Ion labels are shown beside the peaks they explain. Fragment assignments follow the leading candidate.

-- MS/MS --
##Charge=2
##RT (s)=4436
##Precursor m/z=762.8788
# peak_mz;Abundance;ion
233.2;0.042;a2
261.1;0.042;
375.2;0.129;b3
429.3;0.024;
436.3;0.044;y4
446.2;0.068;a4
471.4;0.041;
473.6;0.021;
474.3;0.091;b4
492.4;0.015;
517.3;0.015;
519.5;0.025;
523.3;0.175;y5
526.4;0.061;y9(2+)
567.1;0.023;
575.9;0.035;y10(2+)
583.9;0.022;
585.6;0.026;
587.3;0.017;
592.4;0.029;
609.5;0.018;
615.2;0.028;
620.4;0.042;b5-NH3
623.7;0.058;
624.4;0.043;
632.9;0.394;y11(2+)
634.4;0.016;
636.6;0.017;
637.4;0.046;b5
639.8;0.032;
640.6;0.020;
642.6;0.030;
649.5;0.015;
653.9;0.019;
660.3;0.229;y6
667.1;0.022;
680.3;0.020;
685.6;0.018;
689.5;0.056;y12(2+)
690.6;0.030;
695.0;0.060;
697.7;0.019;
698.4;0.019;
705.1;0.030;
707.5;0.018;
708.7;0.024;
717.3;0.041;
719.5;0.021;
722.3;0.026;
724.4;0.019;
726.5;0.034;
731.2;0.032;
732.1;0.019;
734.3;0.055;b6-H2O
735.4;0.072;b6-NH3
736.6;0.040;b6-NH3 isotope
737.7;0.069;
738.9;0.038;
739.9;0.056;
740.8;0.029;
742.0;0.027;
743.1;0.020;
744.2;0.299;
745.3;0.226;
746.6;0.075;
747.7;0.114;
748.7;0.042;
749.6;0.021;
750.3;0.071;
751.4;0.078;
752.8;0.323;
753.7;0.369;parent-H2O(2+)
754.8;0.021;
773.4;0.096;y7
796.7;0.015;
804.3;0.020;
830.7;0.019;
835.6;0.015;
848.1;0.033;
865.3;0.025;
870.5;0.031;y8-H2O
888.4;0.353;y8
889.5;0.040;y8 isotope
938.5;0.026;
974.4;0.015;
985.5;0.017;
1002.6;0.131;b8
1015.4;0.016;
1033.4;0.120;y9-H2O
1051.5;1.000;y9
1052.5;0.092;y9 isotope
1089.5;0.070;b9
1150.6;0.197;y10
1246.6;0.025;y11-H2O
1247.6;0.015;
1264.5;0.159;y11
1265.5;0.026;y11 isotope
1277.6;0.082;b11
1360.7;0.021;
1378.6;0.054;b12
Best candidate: FLNVYDIHSGMTK
P(correct): 0.99
Elemental formula: C69H105N17O20S | Theoretical neutral mass: 1523.7442 Da | Intensity explained: 61% | Cleavages seen: 11 of 12 | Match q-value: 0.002

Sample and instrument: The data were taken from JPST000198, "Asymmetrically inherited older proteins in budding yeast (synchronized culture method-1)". Sample species: Saccharomyces cerevisiae. Digestion: trypsin. Instrument of acquisition: LTQ Orbitrap. Expect fragment mass errors of up to 0.5 m/z.